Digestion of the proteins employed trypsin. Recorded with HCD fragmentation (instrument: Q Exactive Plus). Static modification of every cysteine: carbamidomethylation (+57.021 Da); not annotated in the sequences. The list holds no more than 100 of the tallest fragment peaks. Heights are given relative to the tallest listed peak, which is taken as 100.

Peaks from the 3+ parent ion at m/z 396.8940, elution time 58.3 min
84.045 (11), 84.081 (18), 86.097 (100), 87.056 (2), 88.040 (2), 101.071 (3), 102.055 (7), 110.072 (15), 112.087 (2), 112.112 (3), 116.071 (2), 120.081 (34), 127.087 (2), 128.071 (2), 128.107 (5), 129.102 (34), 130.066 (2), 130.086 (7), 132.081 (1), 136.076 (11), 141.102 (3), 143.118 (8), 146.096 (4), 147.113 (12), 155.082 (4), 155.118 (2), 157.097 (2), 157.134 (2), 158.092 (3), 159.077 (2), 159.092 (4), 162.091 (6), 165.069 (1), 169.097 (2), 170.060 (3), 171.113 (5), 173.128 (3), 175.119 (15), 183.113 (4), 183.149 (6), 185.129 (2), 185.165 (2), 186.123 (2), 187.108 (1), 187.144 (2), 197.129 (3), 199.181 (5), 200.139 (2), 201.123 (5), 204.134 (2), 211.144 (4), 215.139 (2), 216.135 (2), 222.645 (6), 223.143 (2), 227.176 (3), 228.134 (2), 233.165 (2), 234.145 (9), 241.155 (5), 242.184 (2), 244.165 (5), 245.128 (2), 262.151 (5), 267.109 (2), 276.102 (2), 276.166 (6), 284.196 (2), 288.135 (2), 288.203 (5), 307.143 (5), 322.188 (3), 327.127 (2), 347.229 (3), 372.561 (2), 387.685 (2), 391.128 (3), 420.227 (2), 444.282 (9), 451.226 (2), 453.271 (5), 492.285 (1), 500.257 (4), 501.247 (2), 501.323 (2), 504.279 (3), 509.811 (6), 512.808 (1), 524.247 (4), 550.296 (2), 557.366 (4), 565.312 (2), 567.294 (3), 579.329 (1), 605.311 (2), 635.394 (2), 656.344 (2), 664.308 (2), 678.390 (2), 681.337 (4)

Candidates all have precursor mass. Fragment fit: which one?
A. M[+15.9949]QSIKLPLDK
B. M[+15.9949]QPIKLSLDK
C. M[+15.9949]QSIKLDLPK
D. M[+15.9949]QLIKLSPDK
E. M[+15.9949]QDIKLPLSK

E
Series b and y, matched ions: 2 for A, 2 for B, 3 for C, 2 for D and 8 for E.

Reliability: 0.99
Fragment assignments:
86.097: immonium L/I
129.102: y1-H2O
84.081: immonium K-NH3
147.113: y1
84.045: immonium Q-NH3
444.282: y4
234.145: y2
130.086: y1-NH3
222.645: y4^2+
557.366: y5
391.128: b3
101.071: immonium Q
347.229: y3
216.135: y2-H2O
88.040: immonium D
276.102: b2
327.127: b3-CH4SO
512.808: y9-NH3^2+